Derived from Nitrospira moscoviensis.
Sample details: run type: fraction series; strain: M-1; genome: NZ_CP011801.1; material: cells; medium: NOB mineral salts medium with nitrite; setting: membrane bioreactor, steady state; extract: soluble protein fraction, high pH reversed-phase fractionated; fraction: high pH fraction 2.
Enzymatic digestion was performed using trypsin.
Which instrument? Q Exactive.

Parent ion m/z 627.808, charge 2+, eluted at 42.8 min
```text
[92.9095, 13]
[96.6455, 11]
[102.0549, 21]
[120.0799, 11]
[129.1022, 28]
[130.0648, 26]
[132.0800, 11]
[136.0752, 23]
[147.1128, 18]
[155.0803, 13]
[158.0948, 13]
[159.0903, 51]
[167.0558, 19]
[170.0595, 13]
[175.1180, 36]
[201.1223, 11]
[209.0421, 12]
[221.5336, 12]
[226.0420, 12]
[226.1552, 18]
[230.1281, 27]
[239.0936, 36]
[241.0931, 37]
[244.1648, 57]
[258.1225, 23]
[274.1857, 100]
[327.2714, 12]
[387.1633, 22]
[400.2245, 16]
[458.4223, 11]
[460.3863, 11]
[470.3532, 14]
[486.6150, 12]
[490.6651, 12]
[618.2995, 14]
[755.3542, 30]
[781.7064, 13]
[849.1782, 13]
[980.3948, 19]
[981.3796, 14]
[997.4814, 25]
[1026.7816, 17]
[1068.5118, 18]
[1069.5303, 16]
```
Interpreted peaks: 175.1180 y1, 400.2245 y3, 755.3542 y6, 997.4814 y8, 1068.5118 y9, 258.1225 b2, 387.1633 b3, 158.0948 y1-NH3, 230.1281 a2, 102.0549 Imm-E, 159.0903 Imm-W
Plausible peptides:
#1 WAEIEPEQPR (confident)
Modified residues: none; Share of listed intensity explained: 30%; Bond coverage: 6 of 9; Measured neutral mass: 1253.601 Da